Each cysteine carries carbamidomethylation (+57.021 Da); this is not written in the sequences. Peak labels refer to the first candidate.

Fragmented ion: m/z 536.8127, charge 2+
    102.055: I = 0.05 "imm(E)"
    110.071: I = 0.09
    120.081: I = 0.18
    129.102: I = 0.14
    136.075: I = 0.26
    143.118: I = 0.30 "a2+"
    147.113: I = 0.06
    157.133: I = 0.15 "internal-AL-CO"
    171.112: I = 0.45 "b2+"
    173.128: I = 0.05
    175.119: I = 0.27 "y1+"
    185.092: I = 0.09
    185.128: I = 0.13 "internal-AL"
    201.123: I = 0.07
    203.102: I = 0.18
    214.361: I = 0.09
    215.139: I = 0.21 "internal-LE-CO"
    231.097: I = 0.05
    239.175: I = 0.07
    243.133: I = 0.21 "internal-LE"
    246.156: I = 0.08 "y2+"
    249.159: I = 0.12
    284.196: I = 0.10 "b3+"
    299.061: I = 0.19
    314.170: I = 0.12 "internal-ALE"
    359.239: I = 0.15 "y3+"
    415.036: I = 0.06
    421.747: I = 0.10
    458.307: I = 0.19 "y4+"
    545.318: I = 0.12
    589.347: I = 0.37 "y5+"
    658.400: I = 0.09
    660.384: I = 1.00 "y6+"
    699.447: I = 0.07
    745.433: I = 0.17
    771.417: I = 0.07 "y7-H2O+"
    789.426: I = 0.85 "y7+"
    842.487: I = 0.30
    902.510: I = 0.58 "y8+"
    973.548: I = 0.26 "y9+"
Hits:
- VALEAMVLAR (99%)
Molecular formula: C47H85N13O13S; Monoisotopic mass: 1071.6111 Da; Precursor mass error: -0.2 ppm; Matched intensity: 68%; Bond coverage: 9 of 9; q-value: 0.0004; Observed mass: 1071.611 Da

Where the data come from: Experimental condition: organism: microbial mat metagenome (Epsilon- and Gammaproteobacteria); material: filamentous microbial biofilm; setting: shallow-water marine gas vent, about 3 m depth; extract: total protein, Laemmli buffer and urea, in-gel trypsin digest; method: label-free nanoLC-MS/MS, C18, Q Exactive HF, data-dependent acquisition. The proteins were cleaved with trypsin.